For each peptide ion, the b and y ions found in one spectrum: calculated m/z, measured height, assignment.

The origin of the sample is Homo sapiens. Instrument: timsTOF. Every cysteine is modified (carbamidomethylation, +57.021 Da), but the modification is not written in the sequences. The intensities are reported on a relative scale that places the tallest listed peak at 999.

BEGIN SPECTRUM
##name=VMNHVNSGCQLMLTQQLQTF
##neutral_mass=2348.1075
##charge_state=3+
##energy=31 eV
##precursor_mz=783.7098
[395.19,401] <y3>
[564.24,868] <b10++>
[620.78,651] <b11++>
[636.34,940] <y5>
[686.30,789] <b12++>
[695.33,355] <b6>
[742.84,999] <b13++>
[764.39,335] <y6>
[782.36,388] <b7>
[793.37,624] <b14++>
[839.38,644] <b8>
[865.44,841] <y7>
[921.43,552] <b16++>
[977.97,861] <b17++>
[978.53,480] <y8>
[999.41,453] <b9>
[1042.00,480] <b18++>
[1092.52,565] <b19++>
[1127.47,72] <b10>
[1240.56,270] <b11>
[1371.60,545] <b12>
END SPECTRUM

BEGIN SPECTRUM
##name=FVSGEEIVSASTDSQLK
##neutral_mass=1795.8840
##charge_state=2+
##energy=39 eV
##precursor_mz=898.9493
[247.14,171] <b2>
[260.20,146] <y2>
[334.18,182] <b3>
[388.26,182] <y3>
[391.20,115] <b4>
[475.29,213] <y4>
[520.24,92] <b5>
[590.31,155] <y5>
[649.28,362] <b6>
[691.36,21] <y6>
[762.37,542] <b7>
[778.39,999] <y7>
[849.43,476] <y8>
[861.44,274] <b8>
[936.46,470] <y9>
[948.47,224] <b9>
[1019.50,44] <b10>
[1035.53,257] <y10>
[1106.54,23] <b11>
[1148.62,23] <y11>
[1207.58,113] <b12>
[1277.66,171] <y12>
[1322.61,113] <b13>
[1406.70,125] <y13>
[1409.64,105] <b14>
[1463.72,107] <y14>
[1550.75,107] <y15>
[1650.79,113] <b16>
END SPECTRUM

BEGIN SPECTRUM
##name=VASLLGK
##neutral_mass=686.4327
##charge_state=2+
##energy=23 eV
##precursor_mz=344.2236
[204.13,214] <y2>
[317.22,223] <y3>
[430.30,236] <y4>
[517.33,369] <y5>
[541.33,214] <b6>
[588.37,999] <y6>
END SPECTRUM

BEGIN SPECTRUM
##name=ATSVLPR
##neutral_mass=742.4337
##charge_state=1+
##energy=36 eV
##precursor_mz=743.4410
[260.12,651] <b3>
[272.17,999] <y2>
[359.19,713] <b4>
[385.26,853] <y3>
[472.28,140] <b5>
[569.33,123] <b6>
[571.36,309] <y5>
[672.40,421] <y6>
END SPECTRUM